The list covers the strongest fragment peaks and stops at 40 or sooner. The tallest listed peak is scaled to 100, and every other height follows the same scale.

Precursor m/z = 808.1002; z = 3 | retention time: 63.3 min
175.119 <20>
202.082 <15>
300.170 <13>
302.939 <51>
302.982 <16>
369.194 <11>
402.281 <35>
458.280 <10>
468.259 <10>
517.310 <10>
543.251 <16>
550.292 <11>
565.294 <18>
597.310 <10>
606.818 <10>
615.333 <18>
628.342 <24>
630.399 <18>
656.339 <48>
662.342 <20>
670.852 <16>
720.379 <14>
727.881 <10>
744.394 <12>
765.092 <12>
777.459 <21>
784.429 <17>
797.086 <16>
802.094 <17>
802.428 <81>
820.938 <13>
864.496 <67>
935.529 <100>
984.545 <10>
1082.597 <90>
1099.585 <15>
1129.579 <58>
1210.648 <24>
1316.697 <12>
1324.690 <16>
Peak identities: 175.119 is y1; 402.281 is y3; 517.310 is y4; 630.399 is y5; 777.459 is y6; 864.496 is y7; 935.529 is y8; 1082.597 is y9; 1210.648 is y10; 1324.690 is y11; 543.251 is b4; 656.339 is b5; 784.429 is b6; 984.545 is b8; 606.818 is b10^2; 670.852 is b11^2; 597.310 is y10-17^2; 662.342 is b11-17^2; 628.342 is a5; 802.094 is p-18^3; 802.428 is p-17^3
Putative peptide: EREQIKSLNNQFASFIDKVR
Estimated confidence: 99%
Other contenders: -
Modifications: none | Elemental formula: C106H172N32O33 | Precursor mass error: +1.0 ppm | Matched intensity: 67% | Bond coverage: 14 of 19 | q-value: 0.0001 | Source protein: Keratin, type II cytoskeletal 1 (KRT1, P04264) | Observed mass: 2421.279 Da | Residues the ladder does not order: E1-Q4, S7-L8, K18-V19

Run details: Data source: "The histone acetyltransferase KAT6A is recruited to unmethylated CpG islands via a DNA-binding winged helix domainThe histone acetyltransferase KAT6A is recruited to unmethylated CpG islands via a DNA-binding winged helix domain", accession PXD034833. Biological source: Homo sapiens. Conditions of this sample: strain: HEK293; material: cells; extract: FLAG immunoprecipitation. Protease for the digest: trypsin. Instrument = Q Exactive HF; fragmentation = HCD.